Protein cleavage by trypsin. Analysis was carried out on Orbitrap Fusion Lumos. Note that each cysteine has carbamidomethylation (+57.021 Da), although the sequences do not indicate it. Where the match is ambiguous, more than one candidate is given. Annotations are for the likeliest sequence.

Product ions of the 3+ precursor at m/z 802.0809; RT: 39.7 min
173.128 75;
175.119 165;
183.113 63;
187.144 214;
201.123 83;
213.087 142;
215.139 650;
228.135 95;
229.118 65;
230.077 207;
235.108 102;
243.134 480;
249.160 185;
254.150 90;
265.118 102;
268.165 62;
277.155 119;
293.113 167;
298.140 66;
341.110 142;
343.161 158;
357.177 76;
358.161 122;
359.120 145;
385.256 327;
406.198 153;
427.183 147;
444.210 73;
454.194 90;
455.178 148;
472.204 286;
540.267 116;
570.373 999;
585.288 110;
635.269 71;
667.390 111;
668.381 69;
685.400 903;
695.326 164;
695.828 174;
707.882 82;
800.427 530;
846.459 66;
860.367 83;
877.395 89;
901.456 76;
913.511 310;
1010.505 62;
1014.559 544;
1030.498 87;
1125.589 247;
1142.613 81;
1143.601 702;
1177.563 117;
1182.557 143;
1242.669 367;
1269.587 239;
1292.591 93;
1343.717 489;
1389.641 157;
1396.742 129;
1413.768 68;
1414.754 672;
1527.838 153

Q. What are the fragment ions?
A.
175.119 → y1
385.256 → y3
570.373 → y5
685.400 → y6
800.427 → y7
913.511 → y8
1014.559 → y9
1143.601 → y10
1242.669 → y11
1343.717 → y12
1414.754 → y13
707.882 → y13^2
1527.838 → y14
243.134 → b2
358.161 → b3
472.204 → b4
585.288 → b5
877.395 → b7
1125.589 → y10-18
1396.742 → y13-18
454.194 → b4-18
455.178 → b4-17
860.367 → b7-17
215.139 → a2
444.210 → a4
173.128 → internal TV-28
183.113 → internal TV-18
201.123 → internal TV
228.135 → internal NL
229.118 → internal VE
230.077 → internal DN
249.160 → internal YI-28
265.118 → internal EY-28
277.155 → internal YI
293.113 → internal EY
341.110 → internal EDN-18
343.161 → internal DNL
357.177 → internal NLE
359.120 → internal EDN
406.198 → internal LEY

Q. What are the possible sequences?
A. IEDNLEYIATVETIDN(deam)GKPIR
Reliability: firm

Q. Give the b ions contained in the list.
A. b2, b3, b4, b5 and b7.

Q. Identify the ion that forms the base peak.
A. The ion y5 accounts for m/z 570.373: the last 5 residues (GKPIR), charge 1+.

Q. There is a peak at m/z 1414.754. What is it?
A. The ion y13 gives the peak at m/z 1414.754; it corresponds to the last 13 residues (ATVETIDNGKPIR), charge 1+.

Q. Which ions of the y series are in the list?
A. y1, y3, y5, y6, y7, y8, y9, y10, y11, y12, y13 and y14.